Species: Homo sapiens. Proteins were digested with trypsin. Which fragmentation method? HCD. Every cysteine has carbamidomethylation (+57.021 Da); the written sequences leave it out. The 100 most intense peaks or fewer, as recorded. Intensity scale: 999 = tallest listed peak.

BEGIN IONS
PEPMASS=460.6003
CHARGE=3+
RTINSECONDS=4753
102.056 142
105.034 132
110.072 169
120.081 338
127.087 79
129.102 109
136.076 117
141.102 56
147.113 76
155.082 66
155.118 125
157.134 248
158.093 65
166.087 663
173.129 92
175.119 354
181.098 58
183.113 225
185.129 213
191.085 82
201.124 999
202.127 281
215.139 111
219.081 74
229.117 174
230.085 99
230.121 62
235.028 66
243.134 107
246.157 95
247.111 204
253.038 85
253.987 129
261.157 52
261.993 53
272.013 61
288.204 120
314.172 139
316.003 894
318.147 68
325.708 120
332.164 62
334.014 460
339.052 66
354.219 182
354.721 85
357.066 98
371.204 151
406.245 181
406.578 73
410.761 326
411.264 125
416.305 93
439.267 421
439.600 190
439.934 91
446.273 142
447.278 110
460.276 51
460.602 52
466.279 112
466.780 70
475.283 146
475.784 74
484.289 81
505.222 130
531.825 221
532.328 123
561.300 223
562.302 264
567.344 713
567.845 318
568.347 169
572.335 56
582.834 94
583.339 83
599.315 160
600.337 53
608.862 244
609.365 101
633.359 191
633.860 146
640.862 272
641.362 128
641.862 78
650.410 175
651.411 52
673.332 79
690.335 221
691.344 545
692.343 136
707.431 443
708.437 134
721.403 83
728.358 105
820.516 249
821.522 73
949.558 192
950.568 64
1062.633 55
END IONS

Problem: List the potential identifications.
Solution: VM[Oxidation]ALELGPHKIR (very strong)

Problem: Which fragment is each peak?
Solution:
y10²⁺ 567.344
y6 707.431
p-CH4SO³⁺ 439.267
y1 175.119
y7²⁺ 410.761
y10²⁺ iso1 567.845
y11²⁺ 640.862
y7 820.516
y11-CH4SO²⁺ 608.862
b2-CH4SO 183.113
y9²⁺ 531.825
b2 247.111
y8 949.558
p-CH4SO³⁺ iso1 439.600
y6²⁺ 354.219
y5 650.410
immonium H 110.072
y10²⁺ iso2 568.347
y8²⁺ 475.283
immonium E 102.056
int(ALE) 314.172
y6 iso1 708.437
y11²⁺ iso1 641.362
y7²⁺ iso1 411.264
y9²⁺ iso1 532.328
y5²⁺ 325.708
y2 288.204
y8-H2O²⁺ 466.279
b6-CH4SO 609.365
p-CH4SO³⁺ iso2 439.934
y6²⁺ iso1 354.721
y11²⁺ iso2 641.862
y8²⁺ iso1 475.784
y7 iso1 821.522
y8-H2O²⁺ iso1 466.780
b3 318.147
y1-NH3 158.093
y8 iso1 950.568
int(M[Oxidation]AL) 332.164
y9 1062.633
y5 iso1 651.411
p³⁺ 460.602